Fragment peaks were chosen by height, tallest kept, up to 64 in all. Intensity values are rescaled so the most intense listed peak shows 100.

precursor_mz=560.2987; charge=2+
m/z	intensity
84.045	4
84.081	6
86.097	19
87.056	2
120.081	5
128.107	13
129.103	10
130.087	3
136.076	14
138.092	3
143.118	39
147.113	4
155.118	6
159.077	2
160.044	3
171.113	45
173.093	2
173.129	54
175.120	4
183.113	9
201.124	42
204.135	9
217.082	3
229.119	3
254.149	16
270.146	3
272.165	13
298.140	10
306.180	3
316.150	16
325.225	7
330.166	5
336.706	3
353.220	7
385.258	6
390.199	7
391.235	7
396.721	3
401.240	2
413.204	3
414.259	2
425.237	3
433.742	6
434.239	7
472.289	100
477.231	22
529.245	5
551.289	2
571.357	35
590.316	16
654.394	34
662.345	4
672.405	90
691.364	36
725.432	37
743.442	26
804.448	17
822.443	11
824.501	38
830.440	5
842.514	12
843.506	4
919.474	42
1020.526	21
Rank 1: VTDLTLSE(cam)GK - 90%
Mass error: +0.8 ppm
Share of listed intensity explained: 35%
Backbone bonds with an ion: 9 of 9
Source protein: Hypothetical lipoprotein (Fjoh_0405, A5FMX3)
Protein's organism: Flavobacterium johnsoniae
Neutral mass: 1118.583 Da
Residues whose order the peaks leave open: none
Peak assignments: 84.081 (K-NH3 immonium), 86.097 (L/I immonium), 129.103 (y1-H2O), 130.087 (y1-NH3), 147.113 (y1), 173.129 (a2), 183.113 (b2-H2O), 201.124 (b2), 204.135 (y2), 298.140 (b3-H2O), 316.150 (b3), 330.166 (int TDL), 390.199 (y3), 477.231 (y4), 551.289 (p-H2O^2+), 590.316 (y5), 691.364 (y6), 804.448 (y7), 919.474 (y8), 1020.526 (y9)

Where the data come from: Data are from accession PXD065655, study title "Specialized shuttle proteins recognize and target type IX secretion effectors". The sample originates from Flavobacterium johnsoniae. Conditions of this sample: strain: CJ1827 (streptomycin-resistant derivative of ATCC 17061); material: cell lysate; medium: Casitone Yeast Extract (CYE); extract: anti-GFP co-immunoprecipitation after DSSO cross-linking. Peptides were produced with trypsin as the protease. Tandem mass spectra were obtained on Q Exactive Plus. Charge deconvolution was applied to those fragments whose charge was readable.